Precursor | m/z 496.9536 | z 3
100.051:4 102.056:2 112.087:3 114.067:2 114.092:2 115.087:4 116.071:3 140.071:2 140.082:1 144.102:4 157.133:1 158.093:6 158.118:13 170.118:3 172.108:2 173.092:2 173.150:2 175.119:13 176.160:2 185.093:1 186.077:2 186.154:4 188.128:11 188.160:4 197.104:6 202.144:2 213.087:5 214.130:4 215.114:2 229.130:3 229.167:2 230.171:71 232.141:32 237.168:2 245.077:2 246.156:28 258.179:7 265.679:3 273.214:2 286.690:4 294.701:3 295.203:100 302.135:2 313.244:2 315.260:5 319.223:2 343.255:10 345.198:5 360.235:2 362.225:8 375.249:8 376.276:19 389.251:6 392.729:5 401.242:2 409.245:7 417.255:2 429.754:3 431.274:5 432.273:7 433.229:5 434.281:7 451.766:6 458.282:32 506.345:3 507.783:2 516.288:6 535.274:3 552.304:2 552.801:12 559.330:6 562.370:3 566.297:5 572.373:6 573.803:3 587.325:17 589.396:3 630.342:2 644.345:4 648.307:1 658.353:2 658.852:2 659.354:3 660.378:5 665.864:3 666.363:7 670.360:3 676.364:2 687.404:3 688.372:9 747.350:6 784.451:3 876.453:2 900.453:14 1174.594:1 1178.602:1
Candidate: [+229.1629]-LDETPDGRK[+229.1629]
Confidence in the match: secure, 99%
Molecular formula: C58[13C]8H111N15[15N]2O21 | Calculated mass: 1487.8350 Da | Precursor mass error: +2.7 ppm | Protein match: Glycerol-3-phosphate acyltransferase 1, mitochondrial (Gpam, Q61586) | Species: Mus musculus | Measured neutral mass: 1487.839 Da | Order not fixed by the main ion series: P5-D6, G7-R8
Ion assignments: E immonium at 102.06, R-NH3 immonium at 112.09, cleaved tag at 230.17, y2-NH3²⁺ at 258.18, y3-NH3²⁺ at 286.69, y3²⁺ at 295.20, a1 at 315.26, b1 at 343.26, y1 at 376.28, y5-NH3²⁺ at 392.73, y5²⁺ at 401.24, y6²⁺ at 451.77, b2 at 458.28, y7²⁺ at 516.29, a3 at 559.33, y3-NH3 at 572.37, y8²⁺ at 573.80, b3 at 587.33, y3 at 589.40, a4 at 660.38, b4-H2O at 670.36, y4-NH3 at 687.40, b4 at 688.37, y5-NH3 at 784.45, b6 at 900.45

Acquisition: The sample analysed here came from Mus musculus. Sample conditions: strain: C57BL/6 background; material: tibialis anterior muscle; health: mixed: healthy and Duchenne muscular dystrophy models; time: 80 weeks of age; multiplexed genotypes: wild type, mdx, mdx52 (3 mice each); fraction: IEF fraction 48. Digestion: trypsin. Acquisition: HCD on Q Exactive.